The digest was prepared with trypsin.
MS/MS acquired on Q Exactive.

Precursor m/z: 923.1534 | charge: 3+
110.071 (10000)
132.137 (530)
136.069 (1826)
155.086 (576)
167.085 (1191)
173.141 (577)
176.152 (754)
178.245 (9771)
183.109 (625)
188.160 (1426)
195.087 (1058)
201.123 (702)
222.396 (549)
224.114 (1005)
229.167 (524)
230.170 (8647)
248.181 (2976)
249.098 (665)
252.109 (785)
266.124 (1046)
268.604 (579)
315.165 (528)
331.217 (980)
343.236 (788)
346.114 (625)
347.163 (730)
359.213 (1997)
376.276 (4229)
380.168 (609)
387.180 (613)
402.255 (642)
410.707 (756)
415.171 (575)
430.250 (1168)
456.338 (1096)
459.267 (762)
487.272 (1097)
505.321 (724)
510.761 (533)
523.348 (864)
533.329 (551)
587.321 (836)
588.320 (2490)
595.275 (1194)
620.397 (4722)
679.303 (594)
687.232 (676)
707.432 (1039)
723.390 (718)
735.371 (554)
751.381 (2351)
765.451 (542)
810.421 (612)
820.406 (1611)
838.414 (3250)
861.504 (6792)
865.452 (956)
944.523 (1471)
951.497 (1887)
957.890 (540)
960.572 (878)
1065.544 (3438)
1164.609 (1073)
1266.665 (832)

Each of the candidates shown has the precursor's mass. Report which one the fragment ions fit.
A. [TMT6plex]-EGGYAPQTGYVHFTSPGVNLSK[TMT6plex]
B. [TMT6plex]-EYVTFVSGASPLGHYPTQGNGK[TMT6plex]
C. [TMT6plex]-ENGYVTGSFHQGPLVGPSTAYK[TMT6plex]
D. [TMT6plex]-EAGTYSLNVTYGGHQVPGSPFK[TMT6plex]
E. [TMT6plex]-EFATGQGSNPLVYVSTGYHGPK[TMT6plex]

(D)

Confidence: 99%
Explained peaks:
376.28,y1
523.35,y2
620.40,y3
707.43,y4
861.50,y6
960.57,y7
359.21,b1
430.25,b2
487.27,b3
588.32,b4
751.38,b5
838.41,b6
951.50,b7
1065.54,b8
1164.61,b9
820.41,b6-H2O
331.22,a1
402.26,a2
723.39,a5
810.42,a6
195.09,int. GH
201.12,int. SL
252.11,int. GGH
266.12,int. HQ
315.17,int. SLN
380.17,int. GGHQ
415.17,int. YGGH
110.07,H immonium
230.17,tag ion